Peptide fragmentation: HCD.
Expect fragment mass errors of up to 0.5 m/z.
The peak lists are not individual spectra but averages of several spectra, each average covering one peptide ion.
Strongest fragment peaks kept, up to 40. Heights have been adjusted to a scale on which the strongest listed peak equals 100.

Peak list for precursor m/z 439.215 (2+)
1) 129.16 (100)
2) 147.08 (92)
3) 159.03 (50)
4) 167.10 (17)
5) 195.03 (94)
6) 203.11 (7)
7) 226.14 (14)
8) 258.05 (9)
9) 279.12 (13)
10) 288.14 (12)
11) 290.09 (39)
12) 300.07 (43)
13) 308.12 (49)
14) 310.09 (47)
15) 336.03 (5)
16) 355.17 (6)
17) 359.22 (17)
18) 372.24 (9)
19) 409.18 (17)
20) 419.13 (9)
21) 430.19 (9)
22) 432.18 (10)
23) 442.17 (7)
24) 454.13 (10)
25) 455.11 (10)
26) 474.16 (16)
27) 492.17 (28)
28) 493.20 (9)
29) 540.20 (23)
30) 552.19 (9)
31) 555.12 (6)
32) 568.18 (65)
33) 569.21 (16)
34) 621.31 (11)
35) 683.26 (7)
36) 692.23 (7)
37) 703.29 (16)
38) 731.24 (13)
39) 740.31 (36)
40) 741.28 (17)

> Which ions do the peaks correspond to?
147.08 = y1 +K, 310.09 = y2 +Y, 683.26 = y5 +IEM, 740.31 = y6 +G, 195.03 = b2 +HG, 308.12 = b3 +I, 568.18 = b5 +EM, 731.24 = b6 +Y, 552.19 = y4-H2O, 290.09 = b3-H2O, 419.13 = b4-H2O, 167.10 = a2, 409.18 = a4, 540.20 = a5, 703.29 = a6, 430.19 = precursor-H2O(2+), 569.21 = b5 isotope, 741.28 = y6 isotope

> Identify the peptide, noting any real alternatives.
- HGIEMYK, 98%

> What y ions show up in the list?
y1, y2, y5 and y6.

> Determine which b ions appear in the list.
b2, b3, b5 and b6.

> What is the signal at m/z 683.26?
The ion y5 accounts for m/z 683.26: the last 5 residues (IEMYK), charge 1+.